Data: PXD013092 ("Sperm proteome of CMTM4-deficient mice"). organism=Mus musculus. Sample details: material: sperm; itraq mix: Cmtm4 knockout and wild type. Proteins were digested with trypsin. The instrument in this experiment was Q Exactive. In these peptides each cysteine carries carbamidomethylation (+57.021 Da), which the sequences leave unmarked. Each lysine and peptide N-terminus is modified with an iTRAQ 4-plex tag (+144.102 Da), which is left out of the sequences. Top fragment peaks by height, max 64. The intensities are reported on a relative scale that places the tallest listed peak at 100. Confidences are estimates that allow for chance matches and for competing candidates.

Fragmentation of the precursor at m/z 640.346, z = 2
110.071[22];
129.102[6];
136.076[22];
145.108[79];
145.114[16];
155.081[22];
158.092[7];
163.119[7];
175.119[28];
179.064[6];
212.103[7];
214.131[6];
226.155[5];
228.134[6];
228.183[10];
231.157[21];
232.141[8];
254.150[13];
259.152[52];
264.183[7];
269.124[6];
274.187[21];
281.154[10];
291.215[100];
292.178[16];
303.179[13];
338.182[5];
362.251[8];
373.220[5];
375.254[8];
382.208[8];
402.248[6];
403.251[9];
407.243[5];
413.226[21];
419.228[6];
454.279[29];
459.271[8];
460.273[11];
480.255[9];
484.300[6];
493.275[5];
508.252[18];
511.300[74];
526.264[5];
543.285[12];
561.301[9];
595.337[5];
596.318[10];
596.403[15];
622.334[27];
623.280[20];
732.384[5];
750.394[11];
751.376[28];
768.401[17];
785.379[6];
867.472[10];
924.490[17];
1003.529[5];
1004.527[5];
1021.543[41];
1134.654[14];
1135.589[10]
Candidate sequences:
1. NPGVQEGYK, 99%
Mods: only the fixed ones
Molecular formula: C51[13C]6H90N14[15N]2O17
Monoisotopic mass: 1278.6812 Da
Share of listed intensity explained: 58%
Bond coverage: 7 of 8
Source protein: Bifunctional phosphoribosylaminoimidazole carboxylase/phosphoribosylaminoimidazole succinocarboxamide synthetase (Paics, Q9DCL9)
Residues: 112-120
Taxon: Mus musculus
Neutral mass: 1278.677 Da
Marked peaks:
110.071[22] ?;
129.102[6] ?;
136.076[22] imm Y;
145.108[79] tag ion;
145.114[16] ?;
155.081[22] PG internal;
158.092[7] ?;
163.119[7] ?;
175.119[28] ?;
179.064[6] ?;
212.103[7] ?;
214.131[6] ?;
226.155[5] ?;
228.134[6] VQ internal;
228.183[10] ?;
231.157[21] a_1;
232.141[8] ?;
254.150[13] PGV internal;
259.152[52] b_1;
264.183[7] ?;
269.124[6] ?;
274.187[21] y_1-NH3;
281.154[10] ?;
291.215[100] y_1;
292.178[16] ?;
303.179[13] ?;
338.182[5] ?;
362.251[8] ?;
373.220[5] ?;
375.254[8] ?;
382.208[8] PGVQ internal;
402.248[6] ?;
403.251[9] ?;
407.243[5] ?;
413.226[21] b_3;
419.228[6] ?;
454.279[29] y_2;
459.271[8] ?;
460.273[11] ?;
480.255[9] ?;
484.300[6] ?;
493.275[5] ?;
508.252[18] ?;
511.300[74] y_3;
526.264[5] ?;
543.285[12] ?;
561.301[9] ?;
595.337[5] ?;
596.318[10] ?;
596.403[15] ?;
622.334[27] y_4-H2O;
623.280[20] ?;
732.384[5] ?;
750.394[11] y_5-H2O;
751.376[28] ?;
768.401[17] y_5;
785.379[6] ?;
867.472[10] y_6;
924.490[17] y_7;
1003.529[5] y_8-H2O;
1004.527[5] y_8-H2O isotope;
1021.543[41] y_8;
1134.654[14] ?;
1135.589[10] ?